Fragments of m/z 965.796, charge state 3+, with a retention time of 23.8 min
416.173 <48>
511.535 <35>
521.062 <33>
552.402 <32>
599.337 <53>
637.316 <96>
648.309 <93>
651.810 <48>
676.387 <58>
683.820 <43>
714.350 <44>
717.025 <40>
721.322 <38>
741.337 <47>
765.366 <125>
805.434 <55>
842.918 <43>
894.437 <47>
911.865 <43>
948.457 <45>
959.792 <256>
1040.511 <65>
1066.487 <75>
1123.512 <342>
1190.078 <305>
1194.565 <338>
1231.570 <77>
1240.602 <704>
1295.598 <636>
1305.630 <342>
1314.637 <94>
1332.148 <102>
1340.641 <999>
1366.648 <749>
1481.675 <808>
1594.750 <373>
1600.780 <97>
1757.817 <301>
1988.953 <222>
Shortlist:
  SQAETGEIKGHYLN(deam)ATAGTC(cam)EEMIKR (confidence 50%)
  SQAETGEIKGHYLN(deam)ATAGTC(cam)EEMLKR (confidence 50%)
I/L variants: identical fragment masses.
Assignments (best match):
416.173 <48> (b4)
511.535 <35> (n/a)
521.062 <33> (n/a)
552.402 <32> (n/a)
599.337 <53> (n/a)
637.316 <96> (n/a)
648.309 <93> (y11^2)
651.810 <48> (n/a)
676.387 <58> (y5)
683.820 <43> (y12^2)
714.350 <44> (n/a)
717.025 <40> (n/a)
721.322 <38> (n/a)
741.337 <47> (y13^2)
765.366 <125> (b14^2)
805.434 <55> (y6)
842.918 <43> (n/a)
894.437 <47> (n/a)
911.865 <43> (n/a)
948.457 <45> (n/a)
959.792 <256> (precursor-18^3)
1040.511 <65> (y18^2)
1066.487 <75> (y8)
1123.512 <342> (y9)
1190.078 <305> (y21^2)
1194.565 <338> (y10)
1231.570 <77> (y22-18^2)
1240.602 <704> (y22^2)
1295.598 <636> (y11)
1305.630 <342> (n/a)
1314.637 <94> (n/a)
1332.148 <102> (y24-17^2)
1340.641 <999> (y24^2)
1366.648 <749> (y12)
1481.675 <808> (y13)
1594.750 <373> (y14)
1600.780 <97> (b15)
1757.817 <301> (y15)
1988.953 <222> (n/a)

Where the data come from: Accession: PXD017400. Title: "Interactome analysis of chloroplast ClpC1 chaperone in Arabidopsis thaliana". Organism: Arabidopsis thaliana. In vivo substrate trapping of the chloroplast chaperone CLPC1 in Arabidopsis thaliana. Rosette leaf extracts from plants expressing STREPII-tagged CLPC1 wild type or a Walker B trap mutant were affinity purified and analysed by gel-slice LC-MS/MS to find enriched interactors. Conditions of this sample: material: rosette leaf, StrepTactin affinity eluate. enzyme=trypsin. The instrument used was Q Exactive.